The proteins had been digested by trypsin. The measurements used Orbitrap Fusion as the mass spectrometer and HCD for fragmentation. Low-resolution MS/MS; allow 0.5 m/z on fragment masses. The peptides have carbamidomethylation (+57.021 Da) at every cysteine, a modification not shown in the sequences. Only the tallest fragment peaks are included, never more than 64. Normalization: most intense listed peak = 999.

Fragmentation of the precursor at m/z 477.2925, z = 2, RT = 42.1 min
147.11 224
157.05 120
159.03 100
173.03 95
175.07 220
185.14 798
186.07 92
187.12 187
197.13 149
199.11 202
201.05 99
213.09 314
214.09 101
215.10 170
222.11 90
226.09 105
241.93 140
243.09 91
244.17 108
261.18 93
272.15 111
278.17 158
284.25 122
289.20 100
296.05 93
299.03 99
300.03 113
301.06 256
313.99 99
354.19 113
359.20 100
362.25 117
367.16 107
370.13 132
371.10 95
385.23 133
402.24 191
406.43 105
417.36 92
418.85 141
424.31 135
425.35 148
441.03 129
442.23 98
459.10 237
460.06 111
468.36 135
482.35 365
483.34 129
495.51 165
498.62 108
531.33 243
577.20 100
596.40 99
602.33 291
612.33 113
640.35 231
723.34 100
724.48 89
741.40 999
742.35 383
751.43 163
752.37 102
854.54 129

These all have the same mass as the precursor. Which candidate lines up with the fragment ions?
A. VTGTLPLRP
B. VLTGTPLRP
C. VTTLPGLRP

B fits best. Per candidate, the matched b and y ions number 7 for A, 10 for B and 6 for C.

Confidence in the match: high, 99%
Labelled peaks: [(185.14, "a2"), (213.09, "b2"), (272.15, "y2"), (296.05, "b3-18"), (313.99, "b3"), (367.16, "y3-18"), (385.23, "y3"), (468.36, "precursor-18^2+"), (482.35, "y4"), (483.34, "y4 isotope"), (640.35, "y6"), (741.40, "y7"), (742.35, "y7 isotope"), (854.54, "y8")]